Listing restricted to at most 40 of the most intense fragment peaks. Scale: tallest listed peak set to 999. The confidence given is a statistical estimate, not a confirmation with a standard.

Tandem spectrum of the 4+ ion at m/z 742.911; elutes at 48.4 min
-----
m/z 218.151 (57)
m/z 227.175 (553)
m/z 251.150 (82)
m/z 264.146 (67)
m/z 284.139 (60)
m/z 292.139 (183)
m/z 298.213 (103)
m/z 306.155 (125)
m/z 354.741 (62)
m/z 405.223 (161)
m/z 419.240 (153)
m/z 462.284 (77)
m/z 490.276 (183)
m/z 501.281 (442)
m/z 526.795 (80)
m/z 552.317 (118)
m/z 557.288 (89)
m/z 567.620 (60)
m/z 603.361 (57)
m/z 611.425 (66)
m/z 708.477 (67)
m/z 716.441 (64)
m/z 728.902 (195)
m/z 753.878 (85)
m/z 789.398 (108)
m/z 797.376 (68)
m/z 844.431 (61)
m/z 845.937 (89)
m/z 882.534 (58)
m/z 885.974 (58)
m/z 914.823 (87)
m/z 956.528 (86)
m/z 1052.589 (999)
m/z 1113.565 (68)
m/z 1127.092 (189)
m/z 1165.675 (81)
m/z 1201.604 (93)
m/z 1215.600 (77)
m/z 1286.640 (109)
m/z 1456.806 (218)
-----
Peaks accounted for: {"218.151": "y2", "227.175": "b2", "251.150": "int(HL)", "284.139": "int(PW)", "292.139": "int(PGH)", "298.213": "b3", "306.155": "int(PAH)", "405.223": "int(PGHI)", "419.240": "int(PAHL)", "462.284": "b9-H2O(2+)", "501.281": "y4", "526.795": "y10(2+)", "552.317": "int(PGALNV)", "603.361": "b6", "716.441": "b7", "728.902": "y14(2+)", "885.974": "y17(2+)", "914.823": "y26(3+)", "1052.589": "y10", "1127.092": "y21(2+)", "1165.675": "y11", "1456.806": "y14"}
Shortlist:
1. LLAPAHLPQEQSQVPGHIPGALNVPWAK - 90%
Elemental formula: C137H214N38O36
Monoisotopic mass: 2967.6083 Da
Protein's organism: Amycolatopsis mediterranei
Stretches of unproven order: P4-H6, P8-Q11, S12-V14, P15-H17, P19-V24, P25-W26, A27-K28

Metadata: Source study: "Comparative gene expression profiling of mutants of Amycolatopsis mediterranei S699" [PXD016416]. Material from Amycolatopsis mediterranei S699 was analysed. Sample conditions: material: cells. Digestion enzyme: trypsin. Instrument used: Q Exactive.